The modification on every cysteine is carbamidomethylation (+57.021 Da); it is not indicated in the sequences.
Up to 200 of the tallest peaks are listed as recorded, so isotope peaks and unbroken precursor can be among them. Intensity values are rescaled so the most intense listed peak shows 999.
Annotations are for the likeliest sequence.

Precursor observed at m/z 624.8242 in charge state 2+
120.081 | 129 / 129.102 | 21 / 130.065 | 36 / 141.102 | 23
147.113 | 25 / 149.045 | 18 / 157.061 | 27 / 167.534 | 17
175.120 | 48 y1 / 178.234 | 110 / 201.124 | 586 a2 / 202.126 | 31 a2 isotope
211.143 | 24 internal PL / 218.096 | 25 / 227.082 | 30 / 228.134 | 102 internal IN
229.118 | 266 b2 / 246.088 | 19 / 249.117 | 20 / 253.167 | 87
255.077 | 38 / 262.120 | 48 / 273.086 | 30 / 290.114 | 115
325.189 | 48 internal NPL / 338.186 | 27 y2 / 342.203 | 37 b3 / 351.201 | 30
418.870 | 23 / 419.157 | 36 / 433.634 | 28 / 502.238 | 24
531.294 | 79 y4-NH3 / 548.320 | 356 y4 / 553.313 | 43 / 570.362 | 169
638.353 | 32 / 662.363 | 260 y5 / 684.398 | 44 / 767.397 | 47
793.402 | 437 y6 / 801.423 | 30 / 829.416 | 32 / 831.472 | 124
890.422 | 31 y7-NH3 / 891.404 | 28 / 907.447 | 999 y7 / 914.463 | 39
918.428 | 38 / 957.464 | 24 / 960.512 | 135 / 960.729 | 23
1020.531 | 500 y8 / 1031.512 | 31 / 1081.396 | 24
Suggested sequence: DIINMNPLYR (confident, 99%)
PTMs: none
Formula: C55H89N15O16S
Theoretical neutral mass: 1247.6332 Da
Intensity explained: 68%
Bonds covered: 7 of 9
Protein match: Lon protease homolog, mitochondrial (LOC113493795, A0A7E5VH18)
Observed mass: 1247.634 Da
Order taken from the database: D1-I2, P7-L8

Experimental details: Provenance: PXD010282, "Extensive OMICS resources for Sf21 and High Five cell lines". Species in the dataset: Spodoptera frugiperda and Trichoplusia ni. Conditions of this sample: strain: High Five; material: cells; extract: tryptic peptides, high pH reversed-phase prefractionated; method: MaxQuant Andromeda peak list, HCD FTMS. enzyme=trypsin. Note that fragments of known charge are reported as if singly charged.